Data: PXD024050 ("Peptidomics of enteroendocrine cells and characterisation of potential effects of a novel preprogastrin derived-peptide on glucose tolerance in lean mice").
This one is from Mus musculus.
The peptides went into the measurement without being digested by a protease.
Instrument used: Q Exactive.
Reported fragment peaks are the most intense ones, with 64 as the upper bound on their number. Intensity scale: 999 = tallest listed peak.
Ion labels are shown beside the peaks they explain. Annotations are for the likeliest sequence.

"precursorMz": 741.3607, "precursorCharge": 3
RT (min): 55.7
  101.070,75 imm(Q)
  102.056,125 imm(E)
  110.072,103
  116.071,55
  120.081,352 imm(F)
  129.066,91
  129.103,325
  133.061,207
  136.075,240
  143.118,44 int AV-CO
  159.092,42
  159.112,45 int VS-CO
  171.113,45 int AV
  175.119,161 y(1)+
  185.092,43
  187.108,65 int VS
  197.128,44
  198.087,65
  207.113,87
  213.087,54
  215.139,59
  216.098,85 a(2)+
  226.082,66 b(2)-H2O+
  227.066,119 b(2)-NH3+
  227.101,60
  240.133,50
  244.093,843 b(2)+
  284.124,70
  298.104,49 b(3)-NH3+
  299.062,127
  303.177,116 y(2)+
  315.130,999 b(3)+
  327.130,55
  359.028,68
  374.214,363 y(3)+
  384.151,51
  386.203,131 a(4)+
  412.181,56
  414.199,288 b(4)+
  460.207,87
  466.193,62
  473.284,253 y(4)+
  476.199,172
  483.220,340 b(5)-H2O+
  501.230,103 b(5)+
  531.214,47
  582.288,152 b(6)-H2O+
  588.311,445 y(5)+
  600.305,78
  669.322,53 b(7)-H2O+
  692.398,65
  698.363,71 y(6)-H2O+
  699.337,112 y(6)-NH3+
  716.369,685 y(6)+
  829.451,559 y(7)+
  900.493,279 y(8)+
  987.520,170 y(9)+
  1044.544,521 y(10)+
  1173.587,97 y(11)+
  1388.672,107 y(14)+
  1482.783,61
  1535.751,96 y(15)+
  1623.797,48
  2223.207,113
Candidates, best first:
1) DQAVSVSFGGTEGSALQDVAQR | secure
Bond coverage: 17 of 21; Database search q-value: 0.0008; Measured neutral mass: 2221.060 Da; Residues the ladder does not order: D1-Q2, V6-S7, G9-T11